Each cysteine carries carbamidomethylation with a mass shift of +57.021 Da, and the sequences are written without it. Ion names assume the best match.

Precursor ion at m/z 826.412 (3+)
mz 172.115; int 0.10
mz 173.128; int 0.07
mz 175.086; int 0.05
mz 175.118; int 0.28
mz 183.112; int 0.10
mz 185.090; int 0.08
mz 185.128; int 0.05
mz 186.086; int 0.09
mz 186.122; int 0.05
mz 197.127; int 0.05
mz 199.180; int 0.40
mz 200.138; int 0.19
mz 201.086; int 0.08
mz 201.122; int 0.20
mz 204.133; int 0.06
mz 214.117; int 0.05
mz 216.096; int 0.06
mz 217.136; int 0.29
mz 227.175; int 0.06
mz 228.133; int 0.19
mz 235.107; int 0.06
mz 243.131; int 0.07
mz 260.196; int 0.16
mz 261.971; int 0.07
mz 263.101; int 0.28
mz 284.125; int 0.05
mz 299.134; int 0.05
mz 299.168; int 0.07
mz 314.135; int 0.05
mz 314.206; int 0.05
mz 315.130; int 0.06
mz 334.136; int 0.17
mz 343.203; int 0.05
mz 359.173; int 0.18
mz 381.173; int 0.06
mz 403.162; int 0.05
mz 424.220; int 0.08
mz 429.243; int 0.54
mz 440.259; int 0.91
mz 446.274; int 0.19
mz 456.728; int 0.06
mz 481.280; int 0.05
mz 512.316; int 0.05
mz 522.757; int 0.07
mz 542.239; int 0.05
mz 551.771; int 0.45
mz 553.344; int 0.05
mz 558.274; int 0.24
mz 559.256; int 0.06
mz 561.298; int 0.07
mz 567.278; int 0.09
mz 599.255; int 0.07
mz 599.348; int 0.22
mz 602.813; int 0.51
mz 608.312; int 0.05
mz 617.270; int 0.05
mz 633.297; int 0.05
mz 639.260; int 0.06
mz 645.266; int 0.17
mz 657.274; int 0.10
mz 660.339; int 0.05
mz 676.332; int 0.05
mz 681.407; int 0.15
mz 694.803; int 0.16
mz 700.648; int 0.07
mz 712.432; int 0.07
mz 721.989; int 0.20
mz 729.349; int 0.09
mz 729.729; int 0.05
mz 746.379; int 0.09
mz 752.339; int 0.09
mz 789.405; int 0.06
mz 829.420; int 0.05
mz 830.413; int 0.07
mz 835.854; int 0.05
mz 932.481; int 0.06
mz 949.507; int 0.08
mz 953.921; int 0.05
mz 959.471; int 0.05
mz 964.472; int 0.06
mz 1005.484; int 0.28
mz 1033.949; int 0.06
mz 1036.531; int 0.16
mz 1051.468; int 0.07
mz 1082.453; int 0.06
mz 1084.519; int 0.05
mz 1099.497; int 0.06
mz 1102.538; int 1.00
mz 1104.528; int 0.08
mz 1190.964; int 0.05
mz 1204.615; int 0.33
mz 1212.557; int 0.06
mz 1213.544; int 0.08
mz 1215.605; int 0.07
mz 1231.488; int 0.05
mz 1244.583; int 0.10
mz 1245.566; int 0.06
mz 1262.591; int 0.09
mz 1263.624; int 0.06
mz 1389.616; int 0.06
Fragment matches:
1102.538 → y9
429.243 → y3-NH3
551.771 → y9 2+
1005.484 → y8
446.274 → y3
200.138 → a2
228.133 → b2
260.196 → y2
1244.583 → b12-H2O
729.349 → b7-NH3
746.379 → b7
1262.591 → b12
830.413 → b8-NH3
299.168 → b3
561.298 → y4
1215.605 → y10
1245.566 → b12-NH3
559.256 → b5-NH3
789.405 → y6
315.130 → NAE internal
676.332 → y5
1084.519 → y9-H2O
633.297 → b6
314.135 → PSE internal
608.312 → y10 2+
829.420 → b8-H2O
542.239 → PSELD internal
Rank 1: QVANYGLTTNAEIPSELDDWLK
Reliability: secure, 99%
Chemical formula: C110H169N27O38
Theoretical neutral mass: 2476.2122 Da
Matched intensity: 34%
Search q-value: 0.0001
From protein: VHS domain-containing protein (TRIADDRAFT_63602, B3RMS9)
Residues: 503-524
Order taken from the database: Q1-V2, N4-G6, T8-E12, S15-E16, L21-K22

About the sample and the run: The sample material stems from Trichoplax sp. H2. Sample conditions: material: whole animals. For digestion, trypsin was used. The measurements used Q Exactive as the mass spectrometer and HCD for fragmentation.